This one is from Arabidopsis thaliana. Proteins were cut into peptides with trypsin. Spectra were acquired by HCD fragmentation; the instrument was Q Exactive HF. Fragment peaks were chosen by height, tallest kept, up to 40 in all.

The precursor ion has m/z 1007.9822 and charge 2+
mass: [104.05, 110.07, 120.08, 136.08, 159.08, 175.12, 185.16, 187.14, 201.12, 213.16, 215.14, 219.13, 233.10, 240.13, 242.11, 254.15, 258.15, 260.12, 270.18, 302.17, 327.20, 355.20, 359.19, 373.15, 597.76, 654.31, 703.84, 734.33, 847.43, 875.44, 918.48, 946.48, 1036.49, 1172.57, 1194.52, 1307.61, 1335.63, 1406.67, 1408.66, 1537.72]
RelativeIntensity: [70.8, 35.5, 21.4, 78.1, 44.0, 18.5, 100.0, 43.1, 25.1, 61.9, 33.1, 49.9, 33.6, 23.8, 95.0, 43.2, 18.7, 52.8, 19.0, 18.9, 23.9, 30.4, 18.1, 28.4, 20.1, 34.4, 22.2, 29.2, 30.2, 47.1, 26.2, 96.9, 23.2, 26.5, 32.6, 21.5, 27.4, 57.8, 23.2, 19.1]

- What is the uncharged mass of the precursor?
  2013.950 Da, obtained as 2 × (m/z − 1.00728).

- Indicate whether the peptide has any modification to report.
  Nope.

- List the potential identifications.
  VLGTFGYHAPEYAMTGTLS
Conf.: very high, 99%

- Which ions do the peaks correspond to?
  M immonium = 104.05; H immonium = 110.07; F immonium = 120.08; Y immonium = 136.08; internal GT = 159.08; a2 = 185.16; internal TL-CO = 187.14; y2-H2O = 201.12; b2 = 213.16; internal TL = 215.14; y2 = 219.13; internal MT = 233.10; internal TGT-H2O = 242.11; internal TGT = 260.12; b3 = 270.18; y3-H2O = 302.17; y4-H2O = 359.19; b13^2 = 703.84; b8 = 875.44; a9 = 918.48; b9 = 946.48; b11 = 1172.57; b12 = 1335.63; b13 = 1406.67; b14 = 1537.72

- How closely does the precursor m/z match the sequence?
  Referenced to the computed m/z of 1007.9826, the error is -0.4 ppm.

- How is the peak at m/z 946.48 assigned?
  m/z 946.48 is b9: the first 9 residues (VLGTFGYHA), charge 1+.

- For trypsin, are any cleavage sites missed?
  Zero.